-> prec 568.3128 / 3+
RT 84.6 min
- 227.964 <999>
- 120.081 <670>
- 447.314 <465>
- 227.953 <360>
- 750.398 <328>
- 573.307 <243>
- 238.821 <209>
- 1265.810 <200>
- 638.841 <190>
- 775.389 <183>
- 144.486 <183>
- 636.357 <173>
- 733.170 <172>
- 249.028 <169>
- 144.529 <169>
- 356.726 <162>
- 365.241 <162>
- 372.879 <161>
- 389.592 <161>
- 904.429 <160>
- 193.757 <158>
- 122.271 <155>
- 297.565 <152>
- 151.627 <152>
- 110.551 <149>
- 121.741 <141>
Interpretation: (tmt)-TSFANFMDIAK(tmt) (prob. 90%)
Modified residues: a TMT 6/10/11-plex tag on the N-terminus and a TMT 6/10/11-plex tag on K11 | Chemical formula: C72[13C]8H125N15[15N]2O21S | Calculated monoisotopic mass: 1701.9166 Da | Intensity explained: 25% | Backbone bonds with an ion: 3 of 10 | Species: Drosophila melanogaster | Measured neutral mass: 1701.917 Da | Residues the ladder does not order: T1-A4, F6-I9, A10-K11
Peak assignments: 120.08 (immonium F), 447.31 (y2), 750.40 (b5), 636.36 (b4)

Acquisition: Source species: Drosophila melanogaster. Sample conditions: material: embryos; time: 18-24 h after egg laying; extract: anti-HA immunoprecipitation; mixed conditions: BRWD3-HA IP and Oregon-R control IP, 3 replicates each. The sample was digested using trypsin. The instrument in this experiment was Orbitrap Fusion; ions were fragmented by HCD.